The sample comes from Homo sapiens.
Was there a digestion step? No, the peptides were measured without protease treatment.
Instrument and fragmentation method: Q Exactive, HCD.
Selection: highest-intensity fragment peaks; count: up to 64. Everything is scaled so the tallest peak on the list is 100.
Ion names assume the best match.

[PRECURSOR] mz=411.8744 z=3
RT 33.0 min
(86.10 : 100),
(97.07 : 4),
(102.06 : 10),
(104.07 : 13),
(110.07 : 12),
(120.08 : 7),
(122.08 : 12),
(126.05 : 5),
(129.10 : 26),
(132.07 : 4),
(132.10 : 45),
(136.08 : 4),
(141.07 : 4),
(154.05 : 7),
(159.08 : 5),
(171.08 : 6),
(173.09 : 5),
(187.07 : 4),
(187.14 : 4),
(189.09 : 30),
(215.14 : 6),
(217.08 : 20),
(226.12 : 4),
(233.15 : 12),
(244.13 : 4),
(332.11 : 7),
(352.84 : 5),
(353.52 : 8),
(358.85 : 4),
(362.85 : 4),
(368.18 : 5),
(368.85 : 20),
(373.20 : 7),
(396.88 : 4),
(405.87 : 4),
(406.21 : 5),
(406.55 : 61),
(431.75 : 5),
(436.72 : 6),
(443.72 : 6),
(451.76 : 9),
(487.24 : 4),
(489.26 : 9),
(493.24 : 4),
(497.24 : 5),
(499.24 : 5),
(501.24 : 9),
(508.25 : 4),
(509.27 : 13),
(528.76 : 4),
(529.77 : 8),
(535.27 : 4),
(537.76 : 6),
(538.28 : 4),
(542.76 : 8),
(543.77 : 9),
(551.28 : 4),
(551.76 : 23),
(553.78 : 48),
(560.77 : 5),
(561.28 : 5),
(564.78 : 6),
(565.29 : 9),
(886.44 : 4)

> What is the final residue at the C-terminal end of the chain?
Leucine or isoleucine, symbol L/I.

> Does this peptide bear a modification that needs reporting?
No, nothing to report.

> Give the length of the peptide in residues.
10 residues long.

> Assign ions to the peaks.
ion	m/z
y1	132.10
y2	233.15
y7²⁺	451.76
y8²⁺	509.27
b2	217.08
b3	332.11
b7²⁺	436.72
b8²⁺	501.24
b9²⁺	551.76
y2-H2O	215.14
y9-H2O²⁺	564.78
b9-H2O²⁺	542.76
a2	189.09
precursor-H2O³⁺	405.87
DK internal	244.13
imm L/I	86.10
imm E	102.06
imm H	110.07
imm F	120.08
precursor-H2O³⁺ iso1	406.21

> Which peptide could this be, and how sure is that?
1. SEDKKFHETL | 99%

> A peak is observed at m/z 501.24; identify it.
The ion b8²⁺ accounts for m/z 501.24: the first 8 residues (SEDKKFHE), charge 2+.